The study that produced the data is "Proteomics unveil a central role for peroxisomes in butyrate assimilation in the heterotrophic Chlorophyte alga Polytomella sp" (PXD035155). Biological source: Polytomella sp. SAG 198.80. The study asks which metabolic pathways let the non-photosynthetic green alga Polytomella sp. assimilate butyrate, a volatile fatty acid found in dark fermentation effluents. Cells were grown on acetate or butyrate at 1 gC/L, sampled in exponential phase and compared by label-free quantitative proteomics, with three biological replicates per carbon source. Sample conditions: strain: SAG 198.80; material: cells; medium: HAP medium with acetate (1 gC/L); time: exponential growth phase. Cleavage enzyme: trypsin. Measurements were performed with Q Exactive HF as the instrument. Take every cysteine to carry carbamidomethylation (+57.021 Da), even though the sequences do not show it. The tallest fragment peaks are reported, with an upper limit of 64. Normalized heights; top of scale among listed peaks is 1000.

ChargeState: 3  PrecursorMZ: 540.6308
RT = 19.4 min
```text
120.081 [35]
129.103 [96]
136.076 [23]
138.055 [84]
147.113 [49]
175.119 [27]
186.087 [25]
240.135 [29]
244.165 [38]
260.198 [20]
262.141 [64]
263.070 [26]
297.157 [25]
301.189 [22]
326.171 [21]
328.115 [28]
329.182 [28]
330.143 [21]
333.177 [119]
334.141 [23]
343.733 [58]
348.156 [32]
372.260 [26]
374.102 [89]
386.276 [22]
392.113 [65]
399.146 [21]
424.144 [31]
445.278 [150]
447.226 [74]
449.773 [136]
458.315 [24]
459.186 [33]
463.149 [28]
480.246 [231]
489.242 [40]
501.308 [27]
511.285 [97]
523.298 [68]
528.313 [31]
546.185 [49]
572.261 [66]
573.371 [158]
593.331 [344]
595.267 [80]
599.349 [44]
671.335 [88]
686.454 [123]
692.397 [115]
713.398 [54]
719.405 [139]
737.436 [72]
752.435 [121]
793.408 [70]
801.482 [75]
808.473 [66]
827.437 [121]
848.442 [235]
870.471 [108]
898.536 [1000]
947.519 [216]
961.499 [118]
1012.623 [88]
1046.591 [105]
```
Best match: KATINANNTVLFADK
Est. probability: 99%
Mods: none; Monoisotopic mass: 1618.8679 Da; Cleavages seen: 11 of 14; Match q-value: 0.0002
Annotated peaks: 147.113 [y(1)] | 262.141 [y(2)] | 333.177 [y(3)] | 480.246 [y(4)] | 593.331 [y(5)] | 692.397 [y(6)] | 301.189 [b(3)] | 528.313 [b(5)] | 599.349 [b(6)] | 713.398 [b(7)] | 827.437 [b(8)] | 129.103 [y(1)-18] | 511.285 [b(5)-17] | 329.182 [int(TIN)] | 330.143 [int(NNT)] | 334.141 [int(FAD)] | 447.226 [int(LFAD)] | 120.081 [imm F]
Further peaks fit a co-eluting peptide: IDGTGQVVEFAEKPK [z=3] - 244.165 [y(2)] | 372.260 [y(3)] | 671.335 [b(7)] | 719.405 [y(6)] | 947.519 [y(8)] | 1046.591 [y(9)]